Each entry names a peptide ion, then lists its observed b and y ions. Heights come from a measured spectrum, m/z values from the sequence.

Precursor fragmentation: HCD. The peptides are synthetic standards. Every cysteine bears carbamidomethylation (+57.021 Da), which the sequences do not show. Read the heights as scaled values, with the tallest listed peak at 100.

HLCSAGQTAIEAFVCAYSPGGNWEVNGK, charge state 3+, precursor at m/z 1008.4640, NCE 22
204.13 ... 8 "y2"
318.18 ... 22 "y3"
520.25 ... 12 "b10^2"
529.26 ... 13 "y10^2"
572.77 ... 10 "y11^2"
584.77 ... 15 "b11^2"
620.29 ... 31 "b12^2"
693.83 ... 28 "b13^2"
732.37 ... 11 "y6"
743.36 ... 20 "b14^2"
769.84 ... 12 "y14^2"
823.38 ... 17 "b15^2"
858.90 ... 15 "b16^2"
903.43 ... 11 "y8"
926.41 ... 12 "b9"
940.43 ... 11 "b17^2"
983.94 ... 18 "b18^2"
1039.50 ... 23 "b10"
1057.51 ... 100 "y10"
1144.54 ... 44 "y11"
1199.56 ... 30 "y22^2"
1239.58 ... 35 "b12"
1304.07 ... 29 "b24^2"
1307.60 ... 26 "y12"
1378.64 ... 11 "y13"
1386.65 ... 16 "b13"
1485.72 ... 12 "b14"
1538.67 ... 22 "y14"
1716.78 ... 7 "b16"
1879.85 ... 10 "b17"

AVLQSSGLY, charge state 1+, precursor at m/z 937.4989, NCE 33
171.11 ... 100 "b2"
182.08 ... 10 "y1"
284.20 ... 86 "b3"
295.17 ... 14 "y2"
412.26 ... 40 "b4"
439.22 ... 9 "y4"
499.29 ... 28 "b5"
526.25 ... 16 "y5"
586.32 ... 16 "b6"
643.34 ... 24 "b7"
654.31 ... 10 "y6"
756.43 ... 10 "b8"
767.39 ... 7 "y7"

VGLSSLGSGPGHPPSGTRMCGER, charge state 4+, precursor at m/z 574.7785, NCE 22
157.10 ... 7 "b2"
175.12 ... 2 "y1"
270.18 ... 8 "b3"
357.21 ... 7 "b4"
416.53 ... 10 "y11^3"
444.25 ... 3 "b5"
513.57 ... 4 "y14^3"
525.27 ... 3 "b12^2"
532.58 ... 11 "y15^3"
557.33 ... 7 "b6"
561.59 ... 13 "y16^3"
575.76 ... 3 "y10^2"
580.59 ... 100 "y17^3"
618.29 ... 28 "y18^3"
624.28 ... 13 "y11^2"
647.30 ... 55 "y19^3"
676.31 ... 99 "y20^3"
714.01 ... 25 "y21^3"
733.01 ... 62 "y22^3"
769.85 ... 2 "y14^2"
798.36 ... 4 "y15^2"